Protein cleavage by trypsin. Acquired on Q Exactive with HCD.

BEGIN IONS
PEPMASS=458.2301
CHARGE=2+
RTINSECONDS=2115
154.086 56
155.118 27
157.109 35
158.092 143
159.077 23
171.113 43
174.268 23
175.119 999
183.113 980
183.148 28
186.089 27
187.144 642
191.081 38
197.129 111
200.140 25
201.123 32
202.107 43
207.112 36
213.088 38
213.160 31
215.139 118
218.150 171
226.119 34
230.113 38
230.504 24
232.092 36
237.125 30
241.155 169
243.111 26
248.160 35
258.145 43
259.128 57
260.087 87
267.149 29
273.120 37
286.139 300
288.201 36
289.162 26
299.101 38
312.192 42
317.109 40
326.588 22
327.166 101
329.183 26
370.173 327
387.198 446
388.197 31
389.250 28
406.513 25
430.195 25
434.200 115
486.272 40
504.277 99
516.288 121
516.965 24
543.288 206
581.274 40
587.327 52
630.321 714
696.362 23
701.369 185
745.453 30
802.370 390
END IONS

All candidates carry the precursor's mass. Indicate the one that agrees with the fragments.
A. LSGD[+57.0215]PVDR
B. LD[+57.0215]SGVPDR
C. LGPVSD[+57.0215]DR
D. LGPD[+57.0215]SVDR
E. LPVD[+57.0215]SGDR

LD[+57.0215]SGVPDR, candidate B. The number of matched b and y ions is 6 for A, 8 for B, 3 for C, 3 for D and 3 for E.

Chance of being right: 85%
Interpreted peaks: 157.109 y1-H2O; 158.092 y1-NH3; 175.119 y1; 197.129 internal-VP; 213.088 internal-PD; 232.092 internal-D[+57.0215]S-CO; 258.145 a2; 260.087 internal-D[+57.0215]S; 273.120 y2-NH3; 286.139 b2; 299.101 internal-D[+57.0215]SG-H2O; 317.109 internal-D[+57.0215]SG; 370.173 y3-NH3; 387.198 y3; 430.195 b4; 486.272 y4; 543.288 y5; 630.321 y6; 802.370 y7